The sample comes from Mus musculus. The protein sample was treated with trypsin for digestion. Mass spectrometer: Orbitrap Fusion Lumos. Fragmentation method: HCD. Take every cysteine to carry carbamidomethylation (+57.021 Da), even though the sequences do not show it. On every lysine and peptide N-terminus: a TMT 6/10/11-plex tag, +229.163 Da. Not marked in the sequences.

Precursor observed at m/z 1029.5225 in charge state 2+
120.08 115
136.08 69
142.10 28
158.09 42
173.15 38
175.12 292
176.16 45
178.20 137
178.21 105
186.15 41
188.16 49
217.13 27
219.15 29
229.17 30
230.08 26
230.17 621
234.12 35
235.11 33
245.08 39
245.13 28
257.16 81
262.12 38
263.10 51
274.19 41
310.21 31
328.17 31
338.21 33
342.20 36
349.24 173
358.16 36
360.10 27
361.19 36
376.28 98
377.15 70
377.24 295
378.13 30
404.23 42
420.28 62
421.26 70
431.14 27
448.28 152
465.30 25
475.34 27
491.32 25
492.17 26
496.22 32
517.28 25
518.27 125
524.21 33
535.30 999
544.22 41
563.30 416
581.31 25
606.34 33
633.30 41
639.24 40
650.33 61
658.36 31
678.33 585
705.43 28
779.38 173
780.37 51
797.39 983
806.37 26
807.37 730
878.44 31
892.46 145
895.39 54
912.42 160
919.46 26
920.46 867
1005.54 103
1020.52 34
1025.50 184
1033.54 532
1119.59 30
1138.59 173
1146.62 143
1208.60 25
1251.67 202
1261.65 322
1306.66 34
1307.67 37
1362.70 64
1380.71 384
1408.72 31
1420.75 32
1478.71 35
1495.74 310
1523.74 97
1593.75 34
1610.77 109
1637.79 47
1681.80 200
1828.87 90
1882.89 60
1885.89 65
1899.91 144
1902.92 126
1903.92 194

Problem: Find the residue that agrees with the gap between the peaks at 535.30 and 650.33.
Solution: The step is 115.03; aspartate (D) has residue mass 115.03 and matches it.

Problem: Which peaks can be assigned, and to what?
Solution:
175.12 → y1
274.19 → y2
421.26 → y3
535.30 → y4
650.33 → y5
797.39 → y6
912.42 → y7
1025.50 → y8
1138.59 → y9
1251.67 → y10
1380.71 → y11
1495.74 → y12
1610.77 → y13
1681.80 → y14
377.24 → b1
448.28 → b2
563.30 → b3
678.33 → b4
807.37 → b5
920.46 → b6
1033.54 → b7
1146.62 → b8
1261.65 → b9
1408.72 → b10
1523.74 → b11
1637.79 → b12
158.09 → y1-NH3
257.16 → y2-NH3
404.23 → y3-NH3
518.27 → y4-NH3
633.30 → y5-NH3
779.38 → y6-H2O
780.37 → y6-NH3
895.39 → y7-NH3
1362.70 → y11-H2O
1478.71 → y12-NH3
1593.75 → y13-NH3
349.24 → a1
420.28 → a2
892.46 → a6
1005.54 → a7
1020.52 → parent-H2O 2+
230.08 → internal-DN
234.12 → internal-NF-CO
235.11 → internal-DF-CO
245.08 → internal-DE
262.12 → internal-NF
263.10 → internal-DF
342.20 → internal-IID
358.16 → internal-DEL
360.10 → internal-DDE
361.19 → internal-NFV
377.15 → internal-FDN
378.13 → internal-DFD
431.14 → internal-ADDE
492.17 → internal-DFDN
524.21 → internal-FDNF
120.08 → imm(F)
230.17 → intact tag

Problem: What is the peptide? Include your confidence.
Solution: FADDELIIDFDNFVR
Match confidence: 99%

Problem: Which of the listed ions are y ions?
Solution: y1, y2, y3, y4, y5, y6, y7, y8, y9, y10, y11, y12, y13 and y14.

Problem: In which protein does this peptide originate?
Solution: Calpain-2 catalytic subunit (Capn2, O08529), residues 650 to 664.

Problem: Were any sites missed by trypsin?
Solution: There are none.